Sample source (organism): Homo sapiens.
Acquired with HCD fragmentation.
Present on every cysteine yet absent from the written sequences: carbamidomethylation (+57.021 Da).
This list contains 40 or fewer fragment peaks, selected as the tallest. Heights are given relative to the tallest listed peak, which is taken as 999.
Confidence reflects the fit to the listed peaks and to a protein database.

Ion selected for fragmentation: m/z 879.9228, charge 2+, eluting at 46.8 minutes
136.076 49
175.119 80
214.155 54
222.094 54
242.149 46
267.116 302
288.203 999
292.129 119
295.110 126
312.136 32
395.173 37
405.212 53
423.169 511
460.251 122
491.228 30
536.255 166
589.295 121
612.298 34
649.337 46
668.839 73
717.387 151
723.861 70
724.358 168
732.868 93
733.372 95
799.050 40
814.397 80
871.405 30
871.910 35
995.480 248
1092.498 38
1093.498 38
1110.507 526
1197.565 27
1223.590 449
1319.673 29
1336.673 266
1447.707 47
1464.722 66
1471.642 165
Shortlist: {"MYQLLDDYKEGDLR": "99%"}
PTMs: none
Molecular formula: C77H119N19O26S
Precursor mass error: +0.9 ppm
Bond coverage: 11 of 13
Order taken from the database: D7-Y8, G11-D12
Identified fragments:
136.076 49 Y immonium
175.119 80 y1
214.155 54 int(QL-CO)
222.094 54 unknown
242.149 46 int(QL)
267.116 302 a2
288.203 999 y2
292.129 119 int(YQ)
295.110 126 b2
312.136 32 unknown
395.173 37 a3
405.212 53 int(YQL)
423.169 511 b3
460.251 122 y4
491.228 30 unknown
536.255 166 b4
589.295 121 y5
612.298 34 y10^2
649.337 46 b5
668.839 73 y11^2
717.387 151 y6
723.861 70 y12-H2O^2
724.358 168 y12-NH3^2
732.868 93 y12^2
733.372 95 y12^2 iso1
799.050 40 unknown
814.397 80 y13^2
871.405 30 p-NH3^2
871.910 35 p-NH3^2 iso1
995.480 248 y8
1092.498 38 y9-H2O
1093.498 38 y9-H2O iso1
1110.507 526 y9
1197.565 27 unknown
1223.590 449 y10
1319.673 29 unknown
1336.673 266 y11
1447.707 47 y12-NH3
1464.722 66 y12
1471.642 165 b12